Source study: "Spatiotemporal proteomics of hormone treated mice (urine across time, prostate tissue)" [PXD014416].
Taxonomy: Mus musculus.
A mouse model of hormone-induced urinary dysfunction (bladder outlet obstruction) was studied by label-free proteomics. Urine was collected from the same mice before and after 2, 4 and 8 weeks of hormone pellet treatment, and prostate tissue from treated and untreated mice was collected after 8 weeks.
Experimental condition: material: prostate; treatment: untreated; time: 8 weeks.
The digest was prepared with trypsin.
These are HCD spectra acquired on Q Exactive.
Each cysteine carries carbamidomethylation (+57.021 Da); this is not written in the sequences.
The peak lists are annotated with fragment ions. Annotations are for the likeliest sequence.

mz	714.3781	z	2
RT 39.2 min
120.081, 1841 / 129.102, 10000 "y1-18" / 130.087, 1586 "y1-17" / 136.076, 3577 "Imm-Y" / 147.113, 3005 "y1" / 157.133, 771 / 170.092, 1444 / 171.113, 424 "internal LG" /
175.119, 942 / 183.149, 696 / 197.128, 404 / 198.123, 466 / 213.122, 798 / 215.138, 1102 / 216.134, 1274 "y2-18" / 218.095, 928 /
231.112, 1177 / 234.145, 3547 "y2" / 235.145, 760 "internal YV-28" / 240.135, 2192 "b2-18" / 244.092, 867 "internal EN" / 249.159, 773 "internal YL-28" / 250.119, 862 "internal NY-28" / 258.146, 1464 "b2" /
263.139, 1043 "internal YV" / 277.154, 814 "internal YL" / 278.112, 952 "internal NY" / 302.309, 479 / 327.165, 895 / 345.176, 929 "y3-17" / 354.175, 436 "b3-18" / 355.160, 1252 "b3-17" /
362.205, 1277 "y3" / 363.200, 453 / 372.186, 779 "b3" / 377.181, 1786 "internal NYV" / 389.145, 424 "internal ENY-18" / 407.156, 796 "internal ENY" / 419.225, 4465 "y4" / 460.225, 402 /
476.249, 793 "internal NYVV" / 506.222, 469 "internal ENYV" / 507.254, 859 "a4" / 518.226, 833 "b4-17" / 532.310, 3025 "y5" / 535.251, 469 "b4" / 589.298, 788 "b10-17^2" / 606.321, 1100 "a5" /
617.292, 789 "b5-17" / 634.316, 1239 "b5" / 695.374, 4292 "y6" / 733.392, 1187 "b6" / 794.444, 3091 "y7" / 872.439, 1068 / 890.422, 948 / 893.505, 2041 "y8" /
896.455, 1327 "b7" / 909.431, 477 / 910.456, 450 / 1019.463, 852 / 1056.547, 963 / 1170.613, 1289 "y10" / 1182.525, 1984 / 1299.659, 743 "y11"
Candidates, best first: {"KENYVVYLGQSK": "99%"}
Modifications: none
Chemical formula: C65H102N16O20
Calculated mass: 1426.7456 Da
Explained intensity: 78%
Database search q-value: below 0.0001
From protein: Urokinase-type plasminogen activator (Plau, P06869)
Residues: 234-245
Observed mass: 1426.742 Da
Order taken from the database: none